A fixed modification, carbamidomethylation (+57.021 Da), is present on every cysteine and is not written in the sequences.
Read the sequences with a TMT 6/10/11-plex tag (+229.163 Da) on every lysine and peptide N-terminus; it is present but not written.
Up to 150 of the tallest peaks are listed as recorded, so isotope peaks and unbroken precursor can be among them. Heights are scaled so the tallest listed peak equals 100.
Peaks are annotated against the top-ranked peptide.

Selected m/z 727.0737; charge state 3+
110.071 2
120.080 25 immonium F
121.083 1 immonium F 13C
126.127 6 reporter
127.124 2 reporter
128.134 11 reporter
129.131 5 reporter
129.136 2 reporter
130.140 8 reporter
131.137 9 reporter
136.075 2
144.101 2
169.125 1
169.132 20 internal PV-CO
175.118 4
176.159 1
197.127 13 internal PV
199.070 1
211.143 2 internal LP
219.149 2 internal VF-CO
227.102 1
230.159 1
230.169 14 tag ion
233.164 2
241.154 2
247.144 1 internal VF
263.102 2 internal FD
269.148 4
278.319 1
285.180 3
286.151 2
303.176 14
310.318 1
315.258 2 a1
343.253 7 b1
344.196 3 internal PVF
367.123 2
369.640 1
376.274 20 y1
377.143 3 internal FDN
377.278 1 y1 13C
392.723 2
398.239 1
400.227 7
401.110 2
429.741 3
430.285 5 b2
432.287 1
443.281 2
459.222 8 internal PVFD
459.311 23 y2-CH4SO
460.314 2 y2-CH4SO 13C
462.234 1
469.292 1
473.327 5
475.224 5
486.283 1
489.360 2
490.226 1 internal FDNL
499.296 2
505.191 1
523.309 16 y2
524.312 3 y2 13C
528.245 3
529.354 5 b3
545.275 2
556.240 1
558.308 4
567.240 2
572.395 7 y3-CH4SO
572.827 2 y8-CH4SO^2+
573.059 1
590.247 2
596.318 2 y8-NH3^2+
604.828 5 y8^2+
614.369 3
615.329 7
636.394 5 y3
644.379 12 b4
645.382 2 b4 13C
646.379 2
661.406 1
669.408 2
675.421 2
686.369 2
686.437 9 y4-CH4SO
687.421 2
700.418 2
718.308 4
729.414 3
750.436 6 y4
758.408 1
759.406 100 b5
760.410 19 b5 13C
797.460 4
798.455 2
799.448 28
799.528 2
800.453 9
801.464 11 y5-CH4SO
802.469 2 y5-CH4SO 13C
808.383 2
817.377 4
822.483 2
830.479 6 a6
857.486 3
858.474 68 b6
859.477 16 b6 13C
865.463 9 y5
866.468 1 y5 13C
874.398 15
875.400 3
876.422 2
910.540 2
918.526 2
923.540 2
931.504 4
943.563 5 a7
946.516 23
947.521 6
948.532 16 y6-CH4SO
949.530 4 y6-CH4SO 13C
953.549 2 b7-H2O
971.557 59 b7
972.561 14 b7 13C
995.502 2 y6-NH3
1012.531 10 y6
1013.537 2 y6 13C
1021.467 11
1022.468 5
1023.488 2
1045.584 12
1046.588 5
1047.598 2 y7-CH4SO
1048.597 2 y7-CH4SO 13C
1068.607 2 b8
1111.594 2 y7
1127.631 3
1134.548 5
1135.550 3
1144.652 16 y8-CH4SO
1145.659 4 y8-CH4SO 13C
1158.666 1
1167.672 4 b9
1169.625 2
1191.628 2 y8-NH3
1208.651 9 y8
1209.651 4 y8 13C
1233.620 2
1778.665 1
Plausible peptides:
1. ISVDDVLPVFDNLM[Oxidation]K (prob. 99%)
Elemental formula: C93[13C]8H165N19[15N]2O29S; Monoisotopic mass: 2178.2012 Da; Explained intensity: 69%; Bonds covered: 14 of 14; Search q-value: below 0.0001; Observed mass: 2178.199 Da; Residues the ladder does not order: none
Likely co-fragmented peptide: NVDGIAFVIFGVQDGDQR (3+), giving y1 175.118, y2 303.176, b2 443.281, y4 475.224, b3 558.308, y5 590.247, b4 615.329, y6 718.308, b6 799.448, y7 817.377, y8 874.398, b7 946.516, y9 1021.467, b8 1045.584, y10 1134.548, b9 1158.666, y11 1233.620

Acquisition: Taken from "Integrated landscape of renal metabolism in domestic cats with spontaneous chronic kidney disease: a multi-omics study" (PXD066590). Sample from Felis catus. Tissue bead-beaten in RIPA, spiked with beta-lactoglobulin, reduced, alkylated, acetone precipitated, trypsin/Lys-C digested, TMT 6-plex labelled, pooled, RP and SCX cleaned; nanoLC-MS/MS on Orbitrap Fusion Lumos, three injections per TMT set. Experimental condition: material: kidney cortex. Proteins were digested with trypsin. The instrument was Orbitrap Fusion Lumos.